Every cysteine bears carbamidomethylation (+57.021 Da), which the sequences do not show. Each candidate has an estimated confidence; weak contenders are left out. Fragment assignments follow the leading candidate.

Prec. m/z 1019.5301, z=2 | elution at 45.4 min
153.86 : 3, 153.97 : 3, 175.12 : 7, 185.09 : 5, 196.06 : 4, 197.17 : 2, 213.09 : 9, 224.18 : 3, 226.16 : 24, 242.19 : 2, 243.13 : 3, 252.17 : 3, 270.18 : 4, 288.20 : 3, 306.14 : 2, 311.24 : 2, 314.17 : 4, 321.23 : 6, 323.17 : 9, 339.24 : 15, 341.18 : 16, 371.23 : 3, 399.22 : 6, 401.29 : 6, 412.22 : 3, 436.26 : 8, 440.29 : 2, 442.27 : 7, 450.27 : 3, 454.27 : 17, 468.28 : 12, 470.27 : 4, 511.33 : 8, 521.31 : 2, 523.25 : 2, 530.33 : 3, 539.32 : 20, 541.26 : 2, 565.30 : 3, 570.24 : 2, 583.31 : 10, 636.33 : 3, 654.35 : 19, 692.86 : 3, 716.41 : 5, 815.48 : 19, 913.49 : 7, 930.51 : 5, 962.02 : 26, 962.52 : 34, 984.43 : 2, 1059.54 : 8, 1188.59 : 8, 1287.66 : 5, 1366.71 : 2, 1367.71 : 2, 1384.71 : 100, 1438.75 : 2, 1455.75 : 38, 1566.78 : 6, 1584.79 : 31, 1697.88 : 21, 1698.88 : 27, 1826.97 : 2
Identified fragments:
m/z 1384.71: y11+
m/z 1455.75: y12+
m/z 962.52: y16++ isotope
m/z 1584.79: y13+
m/z 1698.88: y14+ isotope
m/z 962.02: y16++
m/z 226.16: internal-PK
m/z 1697.88: y14+
m/z 539.32: internal-PKLEA
m/z 654.35: b6+
m/z 815.48: y6+
m/z 454.27: b4+
m/z 341.18: b3+
m/z 339.24: internal-PKL
m/z 468.28: internal-PKLE
m/z 583.31: b5+
m/z 213.09: b2+
m/z 323.17: b3-H2O+
m/z 1188.59: y9+
m/z 1059.54: y8+
m/z 436.26: b4-H2O+
m/z 913.49: y15++
m/z 175.12: y1+
m/z 442.27: internal-KLEA
m/z 401.29: y3+
m/z 1566.78: y13-H2O+
m/z 930.51: y7+
m/z 1287.66: y10+
m/z 185.09: a2+
m/z 716.41: y5+
m/z 314.17: internal-LEA
m/z 371.23: internal-KLE
m/z 636.33: b6-H2O+
m/z 243.13: internal-LE
m/z 530.33: y4+
m/z 565.30: b5-H2O+
m/z 288.20: y2+
m/z 692.86: y11++
m/z 570.24: internal-PVEED
m/z 242.19: internal-KL
m/z 1367.71: y11-H2O+ isotope
m/z 1366.71: y11-H2O+
Matches:
#1 DPKLEAPVEEDVWEILR [almost certain, 99%]
Modified residues: none; Calculated monoisotopic mass: 2037.0419 Da; Precursor error: +1.9 ppm; Share of listed intensity explained: 89%; Backbone bonds with an ion: 16 of 16; Observed mass: 2037.046 Da; Residues whose order the peaks leave open: none

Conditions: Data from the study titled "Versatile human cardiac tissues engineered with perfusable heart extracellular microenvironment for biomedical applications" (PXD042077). Sample organism: Sus scrofa domesticus. Sample details: material: decellularized heart extracellular matrix hydrogel. Peptides were generated by digestion with trypsin. Precursors were fragmented using HCD; instrument: Q Exactive HF.